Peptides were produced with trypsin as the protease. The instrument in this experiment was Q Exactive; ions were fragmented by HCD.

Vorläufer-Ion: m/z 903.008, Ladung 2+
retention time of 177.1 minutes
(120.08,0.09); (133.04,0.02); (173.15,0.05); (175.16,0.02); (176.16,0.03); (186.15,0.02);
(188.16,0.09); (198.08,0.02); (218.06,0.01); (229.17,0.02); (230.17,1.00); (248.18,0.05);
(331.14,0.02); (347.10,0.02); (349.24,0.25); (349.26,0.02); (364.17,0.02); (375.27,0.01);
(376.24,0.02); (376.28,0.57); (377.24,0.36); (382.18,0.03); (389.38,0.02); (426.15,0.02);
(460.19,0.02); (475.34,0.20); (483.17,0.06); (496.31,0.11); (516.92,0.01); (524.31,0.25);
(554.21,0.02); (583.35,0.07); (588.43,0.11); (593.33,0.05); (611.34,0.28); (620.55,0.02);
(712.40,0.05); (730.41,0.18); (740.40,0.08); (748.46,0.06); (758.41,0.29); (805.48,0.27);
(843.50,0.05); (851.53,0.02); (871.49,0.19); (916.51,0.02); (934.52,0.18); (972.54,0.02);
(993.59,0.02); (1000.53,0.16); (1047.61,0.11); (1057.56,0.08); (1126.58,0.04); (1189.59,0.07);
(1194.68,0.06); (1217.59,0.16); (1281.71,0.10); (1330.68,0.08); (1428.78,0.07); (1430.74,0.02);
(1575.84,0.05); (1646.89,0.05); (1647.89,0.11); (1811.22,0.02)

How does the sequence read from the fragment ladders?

Since the precursor at m/z 903.008 has charge 2+, its neutral mass is 1804.001 Da.

y ions, from the C-terminus, starting at water plus a proton (19.018):
y1 376.28: +357.26 = K(+229.16)
y2 475.34: +99.06 = V
y3 588.43: +113.09 = L/I
y4 748.46: +160.03 = C(+57.02)
y5 805.48: +57.02 = G
y6 934.52: +129.04 = E
y7 1047.61: +113.09 = L/I
y8 1194.68: +147.07 = F
y9 1281.71: +87.03 = S
y10 1428.78: +147.07 = F
Delta mass, final y ion to intact peptide (MH+): 376.23 = F with the terminal +229.16

b series, reading in from the N-terminus, initial value a proton (1.007):
b1 377.24: +376.23 = F with the terminal +229.16
b2 524.31: +147.07 = F
b3 611.34: +87.03 = S
b4 758.41: +147.07 = F
b5 871.49: +113.08 = L/I
b6 1000.53: +129.04 = E
b7 1057.56: +57.03 = G
b8 1217.59: +160.03 = C(+57.02)
b9 1330.68: +113.09 = L/I
Delta (MH+ - H2O - last b): 456.32 = possibly K(+229.16) + V

We match the spectrum to (tmt)-FFSFIEGC(cam)LVK(tmt), calculated mass 1804.000 Da. The steps do not tell L from I, so the letters chosen there are not shown by the ladders.

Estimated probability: 0.99
Interpreted peaks:
120.08: F immonium
133.04: C(cam) immonium
218.06: internal GC(cam)
230.17: tag ion
331.14: internal GC(cam)L
347.10: internal EGC(cam)
349.24: a1
364.17: internal FSF-H2O
376.28: y1
377.24: b1
382.18: internal FSF
460.19: internal IEGC(cam)
475.34: y2
496.31: a2
524.31: b2
583.35: a3
588.43: y3
593.33: b3-H2O
611.34: b3
730.41: a4
740.40: b4-H2O
748.46: y4
758.41: b4
805.48: y5
843.50: a5
871.49: b5
916.51: y6-H2O
934.52: y6
972.54: a6
1000.53: b6
1047.61: y7
1057.56: b7
1189.59: a8
1194.68: y8
1217.59: b8
1281.71: y9
1330.68: b9
1428.78: y10